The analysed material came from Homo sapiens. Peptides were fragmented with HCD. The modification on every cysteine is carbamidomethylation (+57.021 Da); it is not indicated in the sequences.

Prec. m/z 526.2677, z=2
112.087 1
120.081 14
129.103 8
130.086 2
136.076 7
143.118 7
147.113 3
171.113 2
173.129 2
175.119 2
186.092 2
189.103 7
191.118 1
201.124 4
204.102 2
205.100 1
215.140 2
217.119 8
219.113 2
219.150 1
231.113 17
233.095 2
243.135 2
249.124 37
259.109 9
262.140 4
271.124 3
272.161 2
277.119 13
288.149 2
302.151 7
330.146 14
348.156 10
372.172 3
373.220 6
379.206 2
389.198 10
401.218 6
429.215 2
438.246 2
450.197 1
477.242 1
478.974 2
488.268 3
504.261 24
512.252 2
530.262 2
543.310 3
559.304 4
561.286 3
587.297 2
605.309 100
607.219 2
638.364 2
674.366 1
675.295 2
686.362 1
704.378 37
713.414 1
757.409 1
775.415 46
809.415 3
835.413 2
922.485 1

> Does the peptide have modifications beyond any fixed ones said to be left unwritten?
No.

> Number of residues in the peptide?
The peptide is 9 residues long.

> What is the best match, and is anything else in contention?
EFAVTMRPT, probability 99%

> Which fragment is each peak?
* 217.119 = y2 +PT
* 373.220 = y3 +R
* 504.261 = y4 +M
* 605.309 = y5 +T
* 704.378 = y6 +V
* 775.415 = y7 +A
* 922.485 = y8 +F
* 277.119 = b2 +EF
* 348.156 = b3 +A
* 835.413 = b7
* 587.297 = y5-18
* 686.362 = y6-18
* 757.409 = y7-18
* 379.206 = y7-18^2
* 259.109 = b2-18
* 330.146 = b3-18
* 429.215 = b4-18
* 530.262 = b5-18
* 249.124 = a2
* 143.118 = int. AV-28
* 171.113 = int. AV
* 173.129 = int. VT-28
* 191.118 = int. FA-28
* 201.124 = int. VT
* 205.100 = int. TM-28
* 219.113 = int. FA
* 233.095 = int. TM
* 272.161 = int. AVT
* 288.149 = int. MR
* 389.198 = int. TMR
* 488.268 = int. VTMR
* 112.087 = R-17 immonium
* 120.081 = F immonium

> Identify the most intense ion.
The peak at m/z 605.309 is y5: the last 5 residues (TMRPT), charge 1+.

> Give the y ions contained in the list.
y2, y3, y4, y5, y6, y7 and y8.

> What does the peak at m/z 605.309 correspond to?
Peak at m/z 605.309, assigned y5: the last 5 residues (TMRPT), charge 1+.

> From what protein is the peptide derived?
Docking protein 2 (DOK2, O60496), residues 150 to 158.